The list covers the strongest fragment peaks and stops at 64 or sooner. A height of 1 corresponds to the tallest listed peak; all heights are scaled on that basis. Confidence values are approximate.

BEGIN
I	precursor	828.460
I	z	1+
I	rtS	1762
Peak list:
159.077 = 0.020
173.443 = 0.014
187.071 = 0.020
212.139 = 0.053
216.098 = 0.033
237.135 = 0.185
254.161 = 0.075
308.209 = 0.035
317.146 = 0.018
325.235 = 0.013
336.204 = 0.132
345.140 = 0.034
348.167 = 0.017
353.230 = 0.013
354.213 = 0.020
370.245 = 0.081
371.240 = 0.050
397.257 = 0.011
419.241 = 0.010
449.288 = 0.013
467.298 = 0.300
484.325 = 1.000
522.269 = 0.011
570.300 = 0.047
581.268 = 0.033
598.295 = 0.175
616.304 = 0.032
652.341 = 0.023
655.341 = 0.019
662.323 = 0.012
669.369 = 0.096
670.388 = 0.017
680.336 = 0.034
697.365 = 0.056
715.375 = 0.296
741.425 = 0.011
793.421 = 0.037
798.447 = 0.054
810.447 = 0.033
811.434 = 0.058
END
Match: SAGEPRVL
Confidence: 99%
Lower-ranked matches: -
Monoisotopic mass: 827.4501 Da | Matched intensity: 65% | Bonds covered: 6 of 7 | Source protein: N-alpha-acetyltransferase 38, NatC auxiliary subunit (NAA38, Q9BRA0) | Neutral mass: 827.453 Da | Order not shown by the fragments: P5-R6
Assigned peaks: 484.325: y4+, 670.388: y6+, 741.425: y7+, 159.077: b2+, 216.098: b3+, 345.140: b4+, 598.295: b6+, 697.365: b7+, 467.298: y4-NH3+, 581.268: b6-NH3+, 680.336: b7-NH3+, 317.146: a4+, 570.300: a6+, 669.369: a7+, 810.447: prec-H2O+, 811.434: prec-NH3+, 187.071: int(GE), 254.161: int(PR), 353.230: int(PRV)

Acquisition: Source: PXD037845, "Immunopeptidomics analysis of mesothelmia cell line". The material is from Homo sapiens. No protease was used to prepare these peptides. The instrument in this experiment was Orbitrap Fusion.